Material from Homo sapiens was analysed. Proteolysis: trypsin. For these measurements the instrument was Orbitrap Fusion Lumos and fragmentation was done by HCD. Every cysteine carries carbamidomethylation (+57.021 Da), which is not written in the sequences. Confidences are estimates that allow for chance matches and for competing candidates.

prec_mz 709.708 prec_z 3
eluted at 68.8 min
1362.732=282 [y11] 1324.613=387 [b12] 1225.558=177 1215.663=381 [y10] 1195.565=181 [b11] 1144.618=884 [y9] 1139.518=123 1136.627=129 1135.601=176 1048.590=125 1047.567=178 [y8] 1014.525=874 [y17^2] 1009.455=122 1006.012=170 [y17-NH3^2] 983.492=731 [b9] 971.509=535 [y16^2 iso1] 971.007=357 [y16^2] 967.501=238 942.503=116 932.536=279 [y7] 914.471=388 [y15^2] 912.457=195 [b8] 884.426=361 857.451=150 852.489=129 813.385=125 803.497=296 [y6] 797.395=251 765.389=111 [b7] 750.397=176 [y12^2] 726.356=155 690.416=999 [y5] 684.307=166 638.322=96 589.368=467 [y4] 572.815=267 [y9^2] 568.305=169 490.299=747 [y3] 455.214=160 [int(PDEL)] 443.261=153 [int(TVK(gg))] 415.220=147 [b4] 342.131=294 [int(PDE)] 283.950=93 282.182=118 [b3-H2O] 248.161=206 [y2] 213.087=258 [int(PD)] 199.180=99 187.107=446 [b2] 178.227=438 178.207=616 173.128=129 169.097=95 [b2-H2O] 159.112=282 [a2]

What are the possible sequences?
VSLDVNHFAPDELTVK(gg)TK (0.99)

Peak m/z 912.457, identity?
What appears at m/z 912.457 is b8, namely the first 8 residues (VSLDVNHF), charge 1+.

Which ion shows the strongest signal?
What appears at m/z 690.416 is y5, namely the last 5 residues (TVKTK), charge 1+.